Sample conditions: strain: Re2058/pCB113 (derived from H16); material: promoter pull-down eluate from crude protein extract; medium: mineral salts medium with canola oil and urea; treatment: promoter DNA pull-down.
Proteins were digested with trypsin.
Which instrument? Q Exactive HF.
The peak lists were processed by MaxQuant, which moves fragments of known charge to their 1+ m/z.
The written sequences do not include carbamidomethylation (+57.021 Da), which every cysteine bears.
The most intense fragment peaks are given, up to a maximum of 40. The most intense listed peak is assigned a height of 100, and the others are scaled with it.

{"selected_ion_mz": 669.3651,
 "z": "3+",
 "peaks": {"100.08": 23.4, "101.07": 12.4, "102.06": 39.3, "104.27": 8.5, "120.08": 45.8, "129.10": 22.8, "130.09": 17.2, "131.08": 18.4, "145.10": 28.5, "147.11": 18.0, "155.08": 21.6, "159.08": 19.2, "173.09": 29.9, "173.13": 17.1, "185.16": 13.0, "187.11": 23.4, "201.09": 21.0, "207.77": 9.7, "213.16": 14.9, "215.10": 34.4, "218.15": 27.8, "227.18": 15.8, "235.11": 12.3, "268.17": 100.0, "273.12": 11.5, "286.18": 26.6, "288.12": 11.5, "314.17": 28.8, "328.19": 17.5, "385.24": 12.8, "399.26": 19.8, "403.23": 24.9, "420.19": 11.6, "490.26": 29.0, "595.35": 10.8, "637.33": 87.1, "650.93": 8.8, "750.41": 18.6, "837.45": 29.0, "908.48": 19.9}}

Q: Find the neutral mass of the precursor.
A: The m/z less the proton mass (1.00728), all multiplied by 3, is 2005.073 Da.

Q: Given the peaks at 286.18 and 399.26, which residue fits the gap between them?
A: Peak-to-peak difference 113.08; matches leucine or isoleucine (L/I), residue mass 113.08.

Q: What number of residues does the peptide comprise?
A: It has 20 residues.

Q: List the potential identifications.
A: ATILVDVVSAEASIFSGQAK
Confidence: confident, 99%
Other possibilities: none found

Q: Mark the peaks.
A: imm Q = 101.07, imm E = 102.06, imm F = 120.08, y(1)-H2O = 129.10, y(1)-NH3 = 130.09, int(SA-CO) = 131.08, a(2) = 145.10, y(1) = 147.11, b(2)-H2O = 155.08, int(SA) = 159.08, b(2) = 173.09, int(LV-CO) = 185.16, int(VS) = 187.11, int(AE) = 201.09, int(LV) = 213.16, int(VD) = 215.10, y(2) = 218.15, int(IL) = 227.18, int(FS) = 235.11, b(3)-H2O = 268.17, int(SGQ) = 273.12, b(3) = 286.18, int(SAE) = 288.12, int(VDV) = 314.17, int(LVD) = 328.19, b(4) = 399.26, y(4) = 403.23, int(FSGQ) = 420.19, y(5) = 490.26, b(6)-H2O = 595.35, y(6) = 637.33, y(7) = 750.41, y(8) = 837.45, y(9) = 908.48

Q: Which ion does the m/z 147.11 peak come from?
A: That's y(1) at m/z 147.11, in other words the last residue (K), charge 1+.

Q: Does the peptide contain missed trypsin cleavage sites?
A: Missed cleavages: none.